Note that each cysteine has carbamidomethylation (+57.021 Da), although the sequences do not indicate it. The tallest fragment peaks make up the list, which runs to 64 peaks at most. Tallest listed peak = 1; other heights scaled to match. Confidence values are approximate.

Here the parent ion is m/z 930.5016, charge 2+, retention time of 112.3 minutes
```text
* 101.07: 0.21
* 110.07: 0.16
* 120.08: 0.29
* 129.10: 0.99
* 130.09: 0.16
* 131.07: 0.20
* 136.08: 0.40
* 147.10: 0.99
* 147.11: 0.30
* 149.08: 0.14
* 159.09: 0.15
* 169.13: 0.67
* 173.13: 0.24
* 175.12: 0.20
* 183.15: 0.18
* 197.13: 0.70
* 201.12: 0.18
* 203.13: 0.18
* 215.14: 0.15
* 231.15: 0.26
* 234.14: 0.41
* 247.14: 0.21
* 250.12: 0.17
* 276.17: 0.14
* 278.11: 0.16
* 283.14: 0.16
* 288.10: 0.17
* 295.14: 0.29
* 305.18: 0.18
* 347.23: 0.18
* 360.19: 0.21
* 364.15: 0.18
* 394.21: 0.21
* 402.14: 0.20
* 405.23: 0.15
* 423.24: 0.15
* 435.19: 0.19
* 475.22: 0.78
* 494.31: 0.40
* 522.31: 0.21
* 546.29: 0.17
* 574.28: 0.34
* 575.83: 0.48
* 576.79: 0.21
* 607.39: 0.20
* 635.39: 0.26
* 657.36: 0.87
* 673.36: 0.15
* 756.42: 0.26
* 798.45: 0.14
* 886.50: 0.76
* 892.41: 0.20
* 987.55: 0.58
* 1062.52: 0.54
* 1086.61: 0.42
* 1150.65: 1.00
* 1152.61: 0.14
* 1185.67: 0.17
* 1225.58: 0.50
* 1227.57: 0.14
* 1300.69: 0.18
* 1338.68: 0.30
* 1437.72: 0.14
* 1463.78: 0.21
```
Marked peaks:
* 147.11 = y1
* 305.18 = y3
* 886.50 = y9
* 987.55 = y10
* 1086.61 = y11
* 1185.67 = y12
* 1463.78 = y14
* 201.12 = b2
* 129.10 = y1-H2O
* 130.09 = y1-NH3
* 173.13 = a2
* 101.07 = imm(Q)
* 136.08 = imm(Y)
Putative IDs:
- SIPVYDVVTPGQSIVSAK: 0.90
PTMs: none; Theoretical neutral mass: 1859.0040 Da; Mass error: -8.3 ppm; Matched intensity: 24%; Bond coverage: 8 of 17; Observed mass: 1858.989 Da; Cleavage: one end was not made by the enzyme; Residues whose order the peaks leave open: S1-I2, P3-V4, Y5-D6, P10-V15, S16-A17

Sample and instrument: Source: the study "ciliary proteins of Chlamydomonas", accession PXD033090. Source organism: Chlamydomonas reinhardtii. Protein cleavage by trypsin. Fragment spectra were generated by HCD and measured on Q Exactive HF.